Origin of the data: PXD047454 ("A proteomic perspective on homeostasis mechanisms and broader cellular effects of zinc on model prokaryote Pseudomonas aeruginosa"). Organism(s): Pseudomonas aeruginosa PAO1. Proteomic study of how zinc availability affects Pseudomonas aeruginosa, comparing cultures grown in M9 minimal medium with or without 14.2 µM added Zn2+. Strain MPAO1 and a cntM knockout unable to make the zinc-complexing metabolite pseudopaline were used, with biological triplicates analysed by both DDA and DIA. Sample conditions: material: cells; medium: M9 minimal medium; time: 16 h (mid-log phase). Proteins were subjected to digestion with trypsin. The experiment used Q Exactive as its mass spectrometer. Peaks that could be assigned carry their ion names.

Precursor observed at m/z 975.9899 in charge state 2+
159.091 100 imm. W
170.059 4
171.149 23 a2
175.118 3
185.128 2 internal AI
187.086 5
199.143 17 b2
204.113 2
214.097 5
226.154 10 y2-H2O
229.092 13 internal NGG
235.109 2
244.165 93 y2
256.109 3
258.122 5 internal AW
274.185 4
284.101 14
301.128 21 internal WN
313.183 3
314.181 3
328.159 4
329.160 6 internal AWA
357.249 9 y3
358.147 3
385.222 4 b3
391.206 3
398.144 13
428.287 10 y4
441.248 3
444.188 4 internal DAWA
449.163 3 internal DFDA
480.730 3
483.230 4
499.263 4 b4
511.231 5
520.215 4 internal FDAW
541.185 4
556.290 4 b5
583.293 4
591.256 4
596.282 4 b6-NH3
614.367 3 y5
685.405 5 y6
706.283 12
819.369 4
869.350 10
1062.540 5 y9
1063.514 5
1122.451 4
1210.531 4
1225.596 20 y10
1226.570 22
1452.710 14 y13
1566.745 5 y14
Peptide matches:
* VVWNGGIYDFDAWAIPK 99%
Elemental formula: C95H131N21O24
Precursor error: -1.2 ppm
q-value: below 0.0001
Source protein: Probable binding protein component of ABC transporter (PA0604, Q9I5T4)
Position in protein: 248-264
Observed mass: 1949.965 Da
Stretches of unproven order: G6-I7, D9-D11, P16-K17